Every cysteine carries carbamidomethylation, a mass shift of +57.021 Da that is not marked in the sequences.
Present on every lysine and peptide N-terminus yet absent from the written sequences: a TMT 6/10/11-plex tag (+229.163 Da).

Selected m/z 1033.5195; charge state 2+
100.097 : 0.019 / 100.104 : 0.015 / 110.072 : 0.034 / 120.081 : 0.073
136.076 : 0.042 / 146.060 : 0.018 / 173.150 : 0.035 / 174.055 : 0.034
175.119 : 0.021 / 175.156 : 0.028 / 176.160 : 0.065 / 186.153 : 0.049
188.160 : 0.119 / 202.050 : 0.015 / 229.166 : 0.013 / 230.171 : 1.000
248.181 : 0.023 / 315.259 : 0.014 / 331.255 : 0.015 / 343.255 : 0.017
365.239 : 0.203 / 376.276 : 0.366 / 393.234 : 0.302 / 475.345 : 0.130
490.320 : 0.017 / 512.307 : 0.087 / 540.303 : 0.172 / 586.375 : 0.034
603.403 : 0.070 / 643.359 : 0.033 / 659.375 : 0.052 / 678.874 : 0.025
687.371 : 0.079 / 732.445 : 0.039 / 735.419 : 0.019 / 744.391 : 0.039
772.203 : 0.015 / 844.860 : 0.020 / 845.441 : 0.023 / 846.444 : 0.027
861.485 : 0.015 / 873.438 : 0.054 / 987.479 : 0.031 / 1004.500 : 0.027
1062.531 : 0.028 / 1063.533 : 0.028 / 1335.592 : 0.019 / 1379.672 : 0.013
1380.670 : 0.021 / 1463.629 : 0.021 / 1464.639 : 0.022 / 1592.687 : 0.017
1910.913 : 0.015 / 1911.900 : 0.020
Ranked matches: {"YFFGENW(+31.99)EEQVK": "90%"}
Modified residues: dioxidation on W7 | Molecular formula: C91[13C]8H138N18[15N]2O28 | Calculated mass: 2065.0199 Da | Error: +2.2 ppm | Matched intensity: 79% | Bonds covered: 11 of 11 | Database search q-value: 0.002 | Protein's organism: Mus musculus | Order not fixed by the main ion series: none
Explained peaks: 376.276 y1, 475.345 y2, 603.403 y3, 732.445 y4, 861.485 y5, 1379.672 y9, 393.234 b1, 540.303 b2, 687.371 b3, 744.391 b4, 873.438 b5, 987.479 b6, 1463.629 b9, 586.375 y3-NH3, 1062.531 y6-NH3, 365.239 a1, 512.307 a2, 659.375 a3, 845.441 a5, 120.081 imm F, 136.076 imm Y, 230.171 cleaved tag, 1063.533 y6-NH3 isotope, 1380.670 y9 isotope, 1464.639 b9 isotope

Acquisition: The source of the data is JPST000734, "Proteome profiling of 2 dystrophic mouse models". Sample origin: Mus musculus. The peptides come from proteins digested with trypsin. Run on Q Exactive, fragmented with HCD.